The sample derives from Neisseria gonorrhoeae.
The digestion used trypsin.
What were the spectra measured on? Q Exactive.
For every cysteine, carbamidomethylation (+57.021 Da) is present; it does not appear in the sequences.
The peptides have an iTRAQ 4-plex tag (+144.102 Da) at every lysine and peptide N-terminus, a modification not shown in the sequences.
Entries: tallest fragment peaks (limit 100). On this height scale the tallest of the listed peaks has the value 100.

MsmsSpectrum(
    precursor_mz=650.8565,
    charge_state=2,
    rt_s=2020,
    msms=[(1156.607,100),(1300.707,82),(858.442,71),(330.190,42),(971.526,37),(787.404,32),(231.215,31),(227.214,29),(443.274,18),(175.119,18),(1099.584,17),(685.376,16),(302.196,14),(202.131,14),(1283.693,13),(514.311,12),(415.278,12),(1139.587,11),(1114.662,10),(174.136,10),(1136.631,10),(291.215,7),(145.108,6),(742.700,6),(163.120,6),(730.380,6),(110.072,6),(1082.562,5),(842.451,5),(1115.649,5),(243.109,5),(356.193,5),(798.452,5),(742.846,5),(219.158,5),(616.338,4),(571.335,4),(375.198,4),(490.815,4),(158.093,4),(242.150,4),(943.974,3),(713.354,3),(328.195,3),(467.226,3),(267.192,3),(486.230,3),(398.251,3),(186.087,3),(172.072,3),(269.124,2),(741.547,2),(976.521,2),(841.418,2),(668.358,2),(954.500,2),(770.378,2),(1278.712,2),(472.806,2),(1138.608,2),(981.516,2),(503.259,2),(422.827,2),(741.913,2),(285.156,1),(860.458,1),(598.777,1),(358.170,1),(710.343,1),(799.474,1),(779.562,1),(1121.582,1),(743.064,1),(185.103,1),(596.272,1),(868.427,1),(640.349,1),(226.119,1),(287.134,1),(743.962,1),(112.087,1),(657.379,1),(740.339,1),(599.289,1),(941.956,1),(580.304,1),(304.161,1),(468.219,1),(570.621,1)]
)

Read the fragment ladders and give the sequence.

The precursor at m/z 650.8565 with charge 2+ has a neutral mass of 1299.698 Da.

y-ion series, C-terminus onward, starting at 19.018 (water plus a proton):
y1 175.119: +156.101 = R
y2 304.161: +129.042 = E
y3 375.198: +71.037 = A
y4 503.259: +128.061 = Q
y5 616.338: +113.079 = L/I
y6 730.380: +114.042 = N
y7 787.404: +57.024 = G
y8 858.442: +71.038 = A
y9 971.526: +113.084 = L/I
y10 1099.584: +128.058 = Q
MH+ exceeds the last y ion by 201.12, corresponding to G with the terminal +144.10

b fragments, read from the N-terminus, starting with one proton (1.007):
b1 202.131: +201.124 = G with the terminal +144.10
b2 330.190: +128.059 = Q
b3 443.274: +113.084 = L/I
b4 514.311: +71.037 = A
b5 571.335: +57.024 = G
b6 685.376: +114.041 = N
b7 798.452: +113.076 = L/I

The peptide assignment is GQIAGNLQAER, for which the calculated mass is 1299.702 Da. The ladders do not distinguish L from I.

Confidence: 0.99
Identified fragments: 175.119 -> y1 +R, 304.161 -> y2 +E, 375.198 -> y3 +A, 503.259 -> y4 +Q, 616.338 -> y5 +L, 730.380 -> y6 +N, 787.404 -> y7 +G, 858.442 -> y8 +A, 971.526 -> y9 +I, 1099.584 -> y10 +Q, 202.131 -> b1 +G, 330.190 -> b2 +Q, 443.274 -> b3 +I, 514.311 -> b4 +A, 571.335 -> b5 +G, 685.376 -> b6 +N, 798.452 -> b7 +L, 158.093 -> y1-17, 287.134 -> y2-17, 358.170 -> y3-17, 486.230 -> y4-17, 713.354 -> y6-17, 770.378 -> y7-17, 841.418 -> y8-17, 954.500 -> y9-17, 1082.562 -> y10-17, 174.136 -> a1, 302.196 -> a2, 415.278 -> a3, 657.379 -> a6, 1300.707 -> prec, 172.072 -> int. GN, 242.150 -> int. QI, 243.109 -> int. AGN, 285.156 -> int. GNL, 356.193 -> int. NLQ, 112.087 -> imm(R-17), 145.108 -> tag ion